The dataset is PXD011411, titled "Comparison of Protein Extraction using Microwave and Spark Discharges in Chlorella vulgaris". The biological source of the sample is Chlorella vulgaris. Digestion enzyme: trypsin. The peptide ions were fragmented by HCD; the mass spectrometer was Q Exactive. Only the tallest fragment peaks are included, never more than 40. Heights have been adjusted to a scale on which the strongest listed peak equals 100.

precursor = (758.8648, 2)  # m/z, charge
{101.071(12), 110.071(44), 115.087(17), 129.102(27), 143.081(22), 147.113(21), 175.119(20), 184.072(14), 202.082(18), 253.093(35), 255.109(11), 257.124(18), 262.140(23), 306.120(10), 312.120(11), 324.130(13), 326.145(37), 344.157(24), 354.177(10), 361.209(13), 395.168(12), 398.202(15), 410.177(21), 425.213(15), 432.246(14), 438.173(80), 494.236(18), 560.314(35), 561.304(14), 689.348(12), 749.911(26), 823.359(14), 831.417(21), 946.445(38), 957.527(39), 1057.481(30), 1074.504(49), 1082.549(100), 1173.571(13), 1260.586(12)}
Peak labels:
- y1, 147.11
- y2, 262.14
- y3, 361.21
- y4, 432.25
- y6, 689.35
- y8, 831.42
- y9, 946.45
- y10, 1074.50
- y11, 1173.57
- b2, 143.08
- b3, 257.12
- b4, 344.16
- y1-H2O, 129.10
- y10-NH3, 1057.48
- b4-H2O, 326.15
- b5-H2O, 425.21
- a2, 115.09
- immonium Q, 101.07
Likeliest peptide: AANSVQDAAQEAVDK, 99%
Mods: none
Molecular formula: C61H101N19O26
Precursor error: -1.0 ppm
Share of listed intensity explained: 41%
Bond coverage: 11 of 14
Protein: Antifreeze protein (D9Q98_007843, A0A9D4THP8)
Position in protein: 419-433
Organism: Chlorella vulgaris
Order not shown by the fragments: Q10-E11